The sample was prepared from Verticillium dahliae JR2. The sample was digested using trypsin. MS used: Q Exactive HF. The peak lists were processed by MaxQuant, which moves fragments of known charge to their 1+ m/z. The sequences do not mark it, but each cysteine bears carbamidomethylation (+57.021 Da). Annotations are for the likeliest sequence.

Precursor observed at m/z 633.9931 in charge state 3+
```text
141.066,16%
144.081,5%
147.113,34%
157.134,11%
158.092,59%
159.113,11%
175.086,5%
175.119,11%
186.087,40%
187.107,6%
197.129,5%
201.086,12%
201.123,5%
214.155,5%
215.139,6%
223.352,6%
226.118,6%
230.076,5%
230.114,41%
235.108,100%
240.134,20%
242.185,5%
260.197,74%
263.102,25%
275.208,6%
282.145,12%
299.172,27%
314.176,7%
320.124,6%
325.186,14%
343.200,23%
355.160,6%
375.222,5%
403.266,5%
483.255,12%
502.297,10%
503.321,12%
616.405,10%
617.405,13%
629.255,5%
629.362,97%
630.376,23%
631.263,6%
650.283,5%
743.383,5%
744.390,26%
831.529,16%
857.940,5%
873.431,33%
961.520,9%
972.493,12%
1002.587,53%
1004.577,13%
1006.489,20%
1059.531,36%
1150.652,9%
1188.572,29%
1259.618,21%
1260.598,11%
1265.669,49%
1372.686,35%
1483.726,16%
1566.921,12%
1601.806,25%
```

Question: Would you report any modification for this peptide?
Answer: No, none.

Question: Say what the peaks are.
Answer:
y1 +K	147.113
y2 +K	275.208
y3 +Q	403.266
y5 +PE	629.362
y6 +D	744.390
y7 +E	873.431
y8 +V	972.493
y9 +S	1059.531
y10 +E	1188.572
y11 +A	1259.618
y12 +L	1372.686
y14 +TQ	1601.806
y15++ +L	857.940
b2 +NA	186.087
b3 +L	299.172
y13-NH3	1483.726
b3-NH3	282.145
a2	158.092
int(SV-CO)	159.113
int(SV)	187.107
int(LT-H2O)	197.129
int(AE)	201.086
int(LT)	215.139
int(TQ)	230.114
int(LTQ-H2O)	325.186
int(LTQ)	343.200
int(PEQ)	355.160
int(PEQK)	483.255

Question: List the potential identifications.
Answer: NALTQLAESVEDPEQKK (secure)

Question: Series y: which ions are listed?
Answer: y1, y2, y3, y5, y6, y7, y8, y9, y10, y11, y12, y14 and y15.

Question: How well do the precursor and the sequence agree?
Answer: Calculated m/z 633.9935 implies an error of -0.6 ppm.